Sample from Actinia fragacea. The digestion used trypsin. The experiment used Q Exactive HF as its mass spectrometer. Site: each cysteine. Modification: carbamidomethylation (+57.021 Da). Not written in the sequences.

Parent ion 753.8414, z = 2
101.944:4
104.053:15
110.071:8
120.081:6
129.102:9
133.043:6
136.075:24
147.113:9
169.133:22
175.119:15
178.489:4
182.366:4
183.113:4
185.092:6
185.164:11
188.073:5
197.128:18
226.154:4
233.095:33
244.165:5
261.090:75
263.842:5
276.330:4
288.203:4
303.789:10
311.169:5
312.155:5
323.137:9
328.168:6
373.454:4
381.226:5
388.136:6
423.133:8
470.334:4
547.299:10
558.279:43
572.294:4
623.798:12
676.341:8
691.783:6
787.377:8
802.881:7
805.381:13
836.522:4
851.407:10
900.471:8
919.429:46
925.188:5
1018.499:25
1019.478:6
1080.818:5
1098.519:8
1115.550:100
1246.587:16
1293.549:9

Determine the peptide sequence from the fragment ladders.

Precursor (2+) at m/z 753.8414: neutral mass 1505.668 Da.

y-ion ladder, read starting at the C-terminus, from H2O plus a proton (19.018):
y1 175.119: +156.101 = R
y2 288.203: +113.084 = L/I
y4 547.299: +259.096 = a gap that fits C(+57.02) + V, or M + Q (order open)
y5 676.341: +129.042 = E
y6 805.381: +129.040 = E
y7 919.429: +114.048 = N
y8 1018.499: +99.070 = V
y9 1115.550: +97.051 = P
y10 1246.587: +131.037 = M
Delta mass, final y ion to intact peptide (MH+): 260.09 = a gap that fits E + M (order open)

Together the steps give <260.09>MPVNEE<259.096>LR, with each open stretch written as its mass. L stands for leucine or isoleucine, which have the same mass.

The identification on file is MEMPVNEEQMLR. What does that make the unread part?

ME accounts for the 260.09 gap (calc. 260.083).
QM accounts for the 259.096 gap (calc. 259.099).
The peptide's calculated mass is 1505.668 Da.

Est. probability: 99%
Labelled peaks: imm M 104.053, int. PV-CO 169.133, y1 175.119, int. PV 197.128, a2 233.095, b2 261.090, y2 288.203, int. PVN 311.169, int. MPV 328.168, y4 547.299, y9 2+ 558.279, y10 2+ 623.798, y5 676.341, y6-H2O 787.377, y6 805.381, y7 919.429, y8 1018.499, y9-NH3 1098.519, y9 1115.550, y10 1246.587